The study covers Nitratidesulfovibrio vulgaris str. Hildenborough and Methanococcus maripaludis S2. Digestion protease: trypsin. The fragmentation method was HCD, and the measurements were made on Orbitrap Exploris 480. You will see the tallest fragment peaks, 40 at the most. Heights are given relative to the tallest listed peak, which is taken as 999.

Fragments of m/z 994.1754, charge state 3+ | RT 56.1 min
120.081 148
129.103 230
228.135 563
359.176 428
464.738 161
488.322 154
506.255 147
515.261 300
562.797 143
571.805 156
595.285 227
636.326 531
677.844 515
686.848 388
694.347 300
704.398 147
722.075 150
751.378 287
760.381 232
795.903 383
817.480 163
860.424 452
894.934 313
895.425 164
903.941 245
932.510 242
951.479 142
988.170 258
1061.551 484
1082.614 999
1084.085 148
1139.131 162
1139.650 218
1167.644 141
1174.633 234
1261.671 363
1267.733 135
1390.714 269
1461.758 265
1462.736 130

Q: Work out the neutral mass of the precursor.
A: A neutral mass of 2979.504 Da follows from (m/z − 1.00728) × 3.

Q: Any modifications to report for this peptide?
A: None to report.

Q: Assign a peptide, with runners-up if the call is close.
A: RPEPDVPHTLETFAESIEDLTDSIIR, probability 99%

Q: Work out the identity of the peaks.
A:
120.081: immonium F
464.738: b8 2+
488.322: y4
506.255: b9-H2O 2+
515.261: b9 2+
562.797: b10-H2O 2+
571.805: b10 2+
595.285: b5
636.326: b11 2+
677.844: b12-H2O 2+
686.848: b12 2+
704.398: y6
751.378: b13-H2O 2+
760.381: b13 2+
795.903: b14 2+
817.480: y7
860.424: b15 2+
894.934: b16-H2O 2+
895.425: b16-NH3 2+
903.941: b16 2+
932.510: y8
951.479: b17-H2O 2+
988.170: parent-H2O 3+
1061.551: y9
1174.633: y10
1261.671: y11
1390.714: y12
1461.758: y13